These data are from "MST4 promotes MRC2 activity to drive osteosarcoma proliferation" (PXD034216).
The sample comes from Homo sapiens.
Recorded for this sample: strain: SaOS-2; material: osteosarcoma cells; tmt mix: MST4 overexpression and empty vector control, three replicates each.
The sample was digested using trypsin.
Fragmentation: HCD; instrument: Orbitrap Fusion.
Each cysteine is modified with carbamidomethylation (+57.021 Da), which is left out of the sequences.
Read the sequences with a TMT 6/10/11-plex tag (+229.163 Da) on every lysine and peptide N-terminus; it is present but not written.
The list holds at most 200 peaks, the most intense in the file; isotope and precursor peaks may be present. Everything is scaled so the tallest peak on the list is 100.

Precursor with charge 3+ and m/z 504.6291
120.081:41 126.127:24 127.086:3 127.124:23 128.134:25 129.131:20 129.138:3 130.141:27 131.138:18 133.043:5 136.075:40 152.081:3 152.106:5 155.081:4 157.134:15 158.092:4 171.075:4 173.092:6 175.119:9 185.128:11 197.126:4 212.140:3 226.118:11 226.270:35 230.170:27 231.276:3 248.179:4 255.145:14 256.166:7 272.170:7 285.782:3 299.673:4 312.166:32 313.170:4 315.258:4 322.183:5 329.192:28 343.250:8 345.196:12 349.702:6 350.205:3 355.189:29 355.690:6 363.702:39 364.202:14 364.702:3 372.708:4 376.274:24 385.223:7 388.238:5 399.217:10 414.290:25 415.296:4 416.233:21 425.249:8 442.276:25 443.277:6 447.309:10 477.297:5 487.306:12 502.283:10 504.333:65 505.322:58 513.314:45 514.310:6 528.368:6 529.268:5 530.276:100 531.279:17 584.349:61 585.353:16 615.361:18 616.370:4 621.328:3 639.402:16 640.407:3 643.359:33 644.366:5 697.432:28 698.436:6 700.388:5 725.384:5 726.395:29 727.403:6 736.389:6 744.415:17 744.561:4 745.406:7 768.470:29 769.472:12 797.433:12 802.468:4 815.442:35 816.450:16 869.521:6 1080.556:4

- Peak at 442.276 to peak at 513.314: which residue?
  The spacing of 71.038 matches alanine (A), whose residue mass is 71.037.

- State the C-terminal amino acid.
  Arginine (R).

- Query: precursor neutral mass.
  1510.865 Da, found by subtracting 1.00728 from the m/z and multiplying the difference by 3.

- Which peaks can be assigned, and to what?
  y1 175.119, y2 272.170, y3 329.192, y4 442.276, y5 513.314, y6 584.349, y7 697.432, y8 768.470, y9 869.521, b1 345.196, b2 416.233, b3 530.276, b4 643.359, b6 815.442, y1-NH3 158.092, y2-NH3 255.145, y3-NH3 312.166, y4-NH3 425.249, b5-H2O 726.395, b6-H2O 797.433, a2 388.238, a3 502.283, a4 615.361, internal GP-CO 127.086, internal GP 155.081, internal AL-CO 157.134, internal TA 173.092, internal AL 185.128, internal ALA 256.166, intact tag 230.170, tag reporter 126.127, tag reporter 127.124, tag reporter 128.134, tag reporter 129.131, tag reporter 129.138, tag reporter 130.141, tag reporter 131.138, y3-NH3 13C 313.170, y4 13C 443.277, b3 13C 531.279, y6 13C 585.353, a4 13C 616.370, b4 13C 644.366, y7 13C 698.436, b5-H2O 13C 727.403, y8 13C 769.472, b6 13C 816.450

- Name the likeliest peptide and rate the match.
  DANLTALAAIGPR, probability 99%

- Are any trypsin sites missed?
  Zero missed sites.